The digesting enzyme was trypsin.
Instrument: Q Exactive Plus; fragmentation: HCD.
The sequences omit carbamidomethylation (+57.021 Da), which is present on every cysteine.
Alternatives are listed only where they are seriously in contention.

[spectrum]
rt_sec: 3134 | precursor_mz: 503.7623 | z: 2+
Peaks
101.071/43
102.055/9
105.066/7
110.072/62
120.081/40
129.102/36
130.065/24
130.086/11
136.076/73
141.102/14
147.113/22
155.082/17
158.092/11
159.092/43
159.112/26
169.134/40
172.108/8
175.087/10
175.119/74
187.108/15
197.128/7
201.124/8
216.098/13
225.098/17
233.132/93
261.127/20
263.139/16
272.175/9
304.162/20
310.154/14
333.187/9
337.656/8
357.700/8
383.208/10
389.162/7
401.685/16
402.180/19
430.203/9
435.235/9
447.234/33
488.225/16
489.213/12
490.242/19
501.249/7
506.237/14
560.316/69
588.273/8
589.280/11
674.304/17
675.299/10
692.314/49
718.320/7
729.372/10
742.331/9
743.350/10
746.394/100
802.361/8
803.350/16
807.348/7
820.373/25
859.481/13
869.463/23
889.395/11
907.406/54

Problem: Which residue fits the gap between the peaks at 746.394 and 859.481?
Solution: The gap comes to 113.087. The residue that fits is leucine or isoleucine (L/I), residue mass 113.084.

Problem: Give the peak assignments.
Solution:
y6: 746.394
a2: 233.132
y1: 175.119
y5: 560.316
imm. W: 159.092
y4: 447.234
b2: 261.127
y7: 859.481
y1-NH3: 158.092
b3-CH4SO: 383.208
y6-NH3: 729.372
y3: 333.187
y4-NH3: 430.203
b2-CH4SO: 197.128

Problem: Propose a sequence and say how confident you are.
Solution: M[+15.9949]LWLNASR (99%)

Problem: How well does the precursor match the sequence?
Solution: The calculated m/z is 503.7606, so the error is +3.4 ppm.